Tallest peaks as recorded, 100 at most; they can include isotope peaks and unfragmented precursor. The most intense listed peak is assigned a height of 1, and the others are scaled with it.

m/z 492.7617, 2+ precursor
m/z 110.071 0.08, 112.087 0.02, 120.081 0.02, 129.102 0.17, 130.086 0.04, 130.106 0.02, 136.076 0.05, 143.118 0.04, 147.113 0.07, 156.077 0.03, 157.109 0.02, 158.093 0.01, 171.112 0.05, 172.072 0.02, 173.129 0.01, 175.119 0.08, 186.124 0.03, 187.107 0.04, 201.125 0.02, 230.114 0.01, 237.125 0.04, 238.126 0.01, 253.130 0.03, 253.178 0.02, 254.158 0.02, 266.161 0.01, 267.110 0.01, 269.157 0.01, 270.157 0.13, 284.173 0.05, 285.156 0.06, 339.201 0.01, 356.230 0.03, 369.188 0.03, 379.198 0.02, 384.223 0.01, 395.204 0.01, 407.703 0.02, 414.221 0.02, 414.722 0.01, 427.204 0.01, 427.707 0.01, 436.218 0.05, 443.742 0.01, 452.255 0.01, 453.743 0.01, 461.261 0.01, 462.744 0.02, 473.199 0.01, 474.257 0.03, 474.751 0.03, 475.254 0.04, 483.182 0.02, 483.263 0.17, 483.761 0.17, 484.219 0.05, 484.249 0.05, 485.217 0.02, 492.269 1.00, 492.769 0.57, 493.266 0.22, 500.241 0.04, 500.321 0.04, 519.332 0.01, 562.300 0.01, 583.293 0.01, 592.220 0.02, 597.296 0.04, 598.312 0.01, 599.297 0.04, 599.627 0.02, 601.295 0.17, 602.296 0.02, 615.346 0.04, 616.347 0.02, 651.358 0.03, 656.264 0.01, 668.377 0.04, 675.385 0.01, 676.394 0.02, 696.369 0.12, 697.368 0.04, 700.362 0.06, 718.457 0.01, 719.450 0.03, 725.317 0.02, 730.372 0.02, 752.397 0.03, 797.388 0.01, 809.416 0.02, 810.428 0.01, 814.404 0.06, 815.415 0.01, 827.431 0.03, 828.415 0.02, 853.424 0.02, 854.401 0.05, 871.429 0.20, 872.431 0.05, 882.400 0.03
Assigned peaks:
110.071 → imm(H)
129.102 → y1-H2O
130.086 → y1-NH3
130.106 → y1-H2O isotope
143.118 → a2
147.113 → y1
171.112 → b2
266.161 → y2-H2O
284.173 → y2
285.156 → b3
356.230 → a4
384.223 → b4
395.204 → y3-H2O
407.703 → y7++
427.707 → y8-NH3++
436.218 → y8++
484.249 → p-NH3++
500.241 → y4
601.295 → y5
602.296 → y5 isotope
700.362 → y6
797.388 → y7-NH3
814.404 → y7
853.424 → y8-H2O
854.401 → y8-NH3
871.429 → y8
872.431 → y8 isotope
Putative peptide: IGNVTSEHK [very strong]
PTMs: none
Chemical formula: C41H69N13O15
Calculated mass: 983.5036 Da
Precursor mass error: +5.3 ppm
Cleavages seen: 7 of 8
Source protein: Hydrogenase expression/formation protein (hypE, Q6M0J6)
Location: 301-309
Neutral mass: 983.509 Da
Specificity: one end was not made by the enzyme
Order not fixed by the main ion series: S6-E7

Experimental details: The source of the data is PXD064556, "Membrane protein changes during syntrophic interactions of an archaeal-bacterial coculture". Species in the dataset: Nitratidesulfovibrio vulgaris str. Hildenborough and Methanococcus maripaludis S2. Recorded for this sample: treatment: monoculture; material: whole cells; medium: CCMA medium, anaerobic, 37 °C; time: stationary phase. Proteins were cut into peptides with trypsin. How were the spectra acquired? On Orbitrap Exploris 480, using HCD.